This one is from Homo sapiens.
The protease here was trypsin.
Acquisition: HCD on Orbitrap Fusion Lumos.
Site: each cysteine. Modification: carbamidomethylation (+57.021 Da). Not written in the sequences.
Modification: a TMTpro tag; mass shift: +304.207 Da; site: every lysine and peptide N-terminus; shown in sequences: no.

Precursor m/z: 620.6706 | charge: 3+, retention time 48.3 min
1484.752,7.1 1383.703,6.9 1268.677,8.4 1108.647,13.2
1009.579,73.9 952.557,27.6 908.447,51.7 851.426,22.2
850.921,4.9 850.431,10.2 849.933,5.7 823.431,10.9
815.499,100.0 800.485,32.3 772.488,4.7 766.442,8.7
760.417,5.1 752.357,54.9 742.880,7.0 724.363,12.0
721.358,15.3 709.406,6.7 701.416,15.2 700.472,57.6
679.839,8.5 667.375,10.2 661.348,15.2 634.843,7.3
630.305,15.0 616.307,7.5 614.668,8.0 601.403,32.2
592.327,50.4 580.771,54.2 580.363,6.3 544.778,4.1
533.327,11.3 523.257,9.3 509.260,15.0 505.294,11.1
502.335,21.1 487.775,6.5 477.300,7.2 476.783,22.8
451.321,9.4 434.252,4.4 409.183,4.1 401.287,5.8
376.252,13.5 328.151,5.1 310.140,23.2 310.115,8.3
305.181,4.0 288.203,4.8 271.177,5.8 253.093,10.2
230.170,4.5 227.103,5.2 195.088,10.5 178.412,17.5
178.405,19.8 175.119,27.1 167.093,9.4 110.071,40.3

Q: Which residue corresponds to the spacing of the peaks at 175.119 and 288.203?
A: Subtraction gives 113.084, which matches the residue mass of leucine or isoleucine (L/I) (113.084).

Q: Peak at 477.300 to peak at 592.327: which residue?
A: The residue mass of aspartate (D) is 115.027, which matches the gap of 115.027.

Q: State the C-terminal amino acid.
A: Residue: arginine (R).

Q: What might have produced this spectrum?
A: ATDCVGHDVVTLLR, 0.99

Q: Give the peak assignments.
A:
175.12	y1
288.20	y2
401.29	y3
502.34	y4
601.40	y5
700.47	y6
815.50	y7
952.56	y8
476.78	y8++
1009.58	y9
505.29	y9++
1108.65	y10
1268.68	y11
634.84	y11++
1383.70	y12
1484.75	y13
742.88	y13++
376.25	b1
477.30	b2
592.33	b3
752.36	b4
851.43	b5
908.45	b6
523.26	b7++
580.77	b8++
630.31	b9++
679.84	b10++
271.18	y2-NH3
721.36	b11-H2O++
724.36	a4
823.43	a5
614.67	p-H2O+++
167.09	GH-CO internal
195.09	GH internal
253.09	HD internal
310.12	GHD internal
409.18	VGHD internal
110.07	immonium H

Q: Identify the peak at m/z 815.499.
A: Identity of m/z 815.499: y7 - the last 7 residues (DVVTLLR), charge 1+.